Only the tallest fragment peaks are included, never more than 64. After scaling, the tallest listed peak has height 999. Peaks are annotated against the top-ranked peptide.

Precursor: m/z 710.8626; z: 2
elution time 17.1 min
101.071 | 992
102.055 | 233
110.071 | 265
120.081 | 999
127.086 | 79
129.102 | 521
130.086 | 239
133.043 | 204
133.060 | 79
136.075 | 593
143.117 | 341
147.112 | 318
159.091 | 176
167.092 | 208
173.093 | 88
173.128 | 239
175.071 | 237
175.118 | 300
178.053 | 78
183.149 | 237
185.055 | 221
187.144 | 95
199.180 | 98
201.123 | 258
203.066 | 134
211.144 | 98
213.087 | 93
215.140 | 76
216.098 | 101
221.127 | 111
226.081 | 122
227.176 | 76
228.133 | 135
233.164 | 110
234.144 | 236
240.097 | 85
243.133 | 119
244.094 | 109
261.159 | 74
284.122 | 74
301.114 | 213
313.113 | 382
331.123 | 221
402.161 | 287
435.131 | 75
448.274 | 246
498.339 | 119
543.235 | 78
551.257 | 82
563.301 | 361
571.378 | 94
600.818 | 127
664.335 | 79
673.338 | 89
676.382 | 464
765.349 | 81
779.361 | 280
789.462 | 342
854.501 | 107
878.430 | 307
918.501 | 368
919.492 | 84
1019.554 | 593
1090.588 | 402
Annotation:
147.11 → y1
234.14 → y2
448.27 → y4
563.30 → y5
676.38 → y6
789.46 → y7
918.50 → y8
1019.55 → y9
1090.59 → y10
203.07 → b2
331.12 → b3
402.16 → b4
129.10 → y1-H2O
130.09 → y1-NH3
600.82 → y11-H2O++
185.06 → b2-H2O
313.11 → b3-H2O
175.07 → a2
101.07 → imm. Q
102.06 → imm. E
Sequence: DSQATEIIDTLSK
Confidence: 0.99
Calculated monoisotopic mass: 1419.7093 Da
Precursor error: +0.9 ppm
Matched intensity: 48%
Backbone bonds with an ion: 10 of 12
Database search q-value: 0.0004
Species: Dictyostelium discoideum
Residues whose order the peaks leave open: D1-S2, T10-L11

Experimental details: Species in the dataset: Dictyostelium discoideum and Salmonella enterica subsp. enterica serovar Typhimurium str. 14028S. Sample conditions: fraction: gel slice 3. Peptides were produced with trypsin as the protease. Acquisition details: instrument Q Exactive, fragmentation HCD.